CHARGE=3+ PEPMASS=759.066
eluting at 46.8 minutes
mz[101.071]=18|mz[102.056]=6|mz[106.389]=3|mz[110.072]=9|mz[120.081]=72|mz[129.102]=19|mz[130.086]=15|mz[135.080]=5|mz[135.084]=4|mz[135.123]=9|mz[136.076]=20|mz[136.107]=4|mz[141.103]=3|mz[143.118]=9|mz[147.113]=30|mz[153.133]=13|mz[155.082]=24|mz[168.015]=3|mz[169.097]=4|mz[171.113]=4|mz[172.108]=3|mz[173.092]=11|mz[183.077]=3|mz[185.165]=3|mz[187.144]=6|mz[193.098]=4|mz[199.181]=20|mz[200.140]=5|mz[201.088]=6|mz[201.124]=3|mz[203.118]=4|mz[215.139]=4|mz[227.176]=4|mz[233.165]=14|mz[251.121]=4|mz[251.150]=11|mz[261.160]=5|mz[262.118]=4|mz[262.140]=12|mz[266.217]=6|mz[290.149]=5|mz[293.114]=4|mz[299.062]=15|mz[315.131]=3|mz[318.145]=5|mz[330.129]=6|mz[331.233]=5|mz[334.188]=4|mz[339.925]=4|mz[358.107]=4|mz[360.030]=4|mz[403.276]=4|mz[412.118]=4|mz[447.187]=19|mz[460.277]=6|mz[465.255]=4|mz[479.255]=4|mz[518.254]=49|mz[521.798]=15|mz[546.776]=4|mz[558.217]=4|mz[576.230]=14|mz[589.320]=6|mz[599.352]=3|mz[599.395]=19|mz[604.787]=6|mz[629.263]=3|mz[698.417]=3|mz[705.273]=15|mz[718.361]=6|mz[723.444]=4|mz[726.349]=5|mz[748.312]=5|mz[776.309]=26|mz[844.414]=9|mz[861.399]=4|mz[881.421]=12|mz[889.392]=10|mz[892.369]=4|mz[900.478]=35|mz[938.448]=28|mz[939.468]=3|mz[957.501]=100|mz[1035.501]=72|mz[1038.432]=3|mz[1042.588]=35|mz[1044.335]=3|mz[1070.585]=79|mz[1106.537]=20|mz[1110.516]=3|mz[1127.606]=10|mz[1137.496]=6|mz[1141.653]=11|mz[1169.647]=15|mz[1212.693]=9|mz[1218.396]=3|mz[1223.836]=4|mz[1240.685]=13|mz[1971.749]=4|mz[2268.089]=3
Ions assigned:
147.113	y1 +K
331.233	y3 +AL
460.277	y4 +E
589.320	y5 +E
718.361	y6 +E
881.421	y7 +Y
938.448	y8 +G
1035.501	y9 +P
518.254	y9^2
1106.537	y10 +A
227.176	b2 +II
599.352	b5 +SRE
698.417	b6 +V
900.478	b8 +SD
957.501	b9 +G
479.255	b9^2
1070.585	b10 +I
1169.647	b11 +V
1240.685	b12 +A
129.102	y1-H2O
130.086	y1-NH3
199.181	a2
1042.588	a10
1141.653	a11
1212.693	a12
141.103	AP-CO internal
143.118	GI-CO internal
155.082	PG internal
169.097	AP internal
171.113	GI internal
173.092	EA-CO internal
183.077	EA-H2O internal
201.088	EA internal
201.124	IS internal
293.114	YE internal
318.145	PGY internal
330.129	EEA internal
447.187	PGYE internal
576.230	PGYEE internal
705.273	PGYEEE internal
102.056	E immonium
136.076	Y immonium
Assignment: IISREVSDGIVAPGYEEEALK, probability 99%
PTMs: none
Molecular formula: C100H163N25O35
Monoisotopic mass: 2274.1743 Da
Backbone bonds with an ion: 15 of 20
From protein: Bifunctional purine biosynthesis protein ATIC (Atic, Q9CWJ9)
Protein's organism: Mus musculus

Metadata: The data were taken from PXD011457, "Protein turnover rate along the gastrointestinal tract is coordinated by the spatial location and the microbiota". Species of origin: Mus musculus. Recorded for this sample: treatment: germ-free. Digestion enzyme: trypsin. The method of fragmentation was HCD.